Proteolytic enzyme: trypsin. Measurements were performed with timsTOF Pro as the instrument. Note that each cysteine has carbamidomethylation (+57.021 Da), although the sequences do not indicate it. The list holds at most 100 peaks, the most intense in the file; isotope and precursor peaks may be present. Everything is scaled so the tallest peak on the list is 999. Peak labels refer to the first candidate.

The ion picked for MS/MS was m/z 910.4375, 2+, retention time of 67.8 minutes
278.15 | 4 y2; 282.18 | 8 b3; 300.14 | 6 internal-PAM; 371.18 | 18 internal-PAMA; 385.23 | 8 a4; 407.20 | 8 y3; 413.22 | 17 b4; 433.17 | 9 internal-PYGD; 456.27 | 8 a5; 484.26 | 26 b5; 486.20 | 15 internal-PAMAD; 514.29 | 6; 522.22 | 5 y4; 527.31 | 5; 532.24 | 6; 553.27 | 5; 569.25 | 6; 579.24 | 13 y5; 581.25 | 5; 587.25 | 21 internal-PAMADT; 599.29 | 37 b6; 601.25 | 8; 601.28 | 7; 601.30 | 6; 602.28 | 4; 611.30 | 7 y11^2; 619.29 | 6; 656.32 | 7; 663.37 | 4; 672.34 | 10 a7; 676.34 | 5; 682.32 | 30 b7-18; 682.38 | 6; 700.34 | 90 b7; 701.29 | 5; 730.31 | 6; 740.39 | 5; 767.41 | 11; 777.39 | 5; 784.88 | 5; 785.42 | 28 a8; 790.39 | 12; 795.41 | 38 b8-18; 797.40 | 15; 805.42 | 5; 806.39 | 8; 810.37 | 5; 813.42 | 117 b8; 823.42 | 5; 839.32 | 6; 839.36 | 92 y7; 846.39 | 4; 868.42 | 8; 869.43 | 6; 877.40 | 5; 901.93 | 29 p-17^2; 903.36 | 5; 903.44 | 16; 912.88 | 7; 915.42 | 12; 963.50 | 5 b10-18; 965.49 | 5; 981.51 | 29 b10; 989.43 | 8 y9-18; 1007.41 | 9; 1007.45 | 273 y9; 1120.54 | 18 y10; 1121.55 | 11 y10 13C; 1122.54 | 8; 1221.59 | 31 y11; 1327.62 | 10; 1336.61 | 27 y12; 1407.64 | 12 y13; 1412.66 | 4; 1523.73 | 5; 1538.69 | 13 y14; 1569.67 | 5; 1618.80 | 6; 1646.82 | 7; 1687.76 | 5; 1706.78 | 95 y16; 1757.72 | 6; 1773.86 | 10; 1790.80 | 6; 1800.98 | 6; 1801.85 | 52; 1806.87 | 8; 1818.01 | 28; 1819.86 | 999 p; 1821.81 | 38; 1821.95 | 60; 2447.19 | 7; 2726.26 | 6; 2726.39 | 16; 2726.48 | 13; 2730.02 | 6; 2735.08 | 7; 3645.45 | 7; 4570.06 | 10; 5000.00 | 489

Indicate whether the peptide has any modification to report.
Negative.

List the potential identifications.
LPAMADTLPAPYGDEMK, 99%

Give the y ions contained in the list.
y2, y3, y4, y5, y7, y9, y10, y11, y12, y13, y14 and y16.

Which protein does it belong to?
Acid ceramidase (EDS130_LOCUS24341, A0A814UZ68, Adineta ricciae), residues 93 to 109; it is shared, with other genes numbering 16.

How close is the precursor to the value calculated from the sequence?
Error +4.0 ppm vs. calculated m/z 910.4339.

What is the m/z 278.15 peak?
The ion observed at m/z 278.15 is y2. It represents the last 2 residues (MK), charge 1+.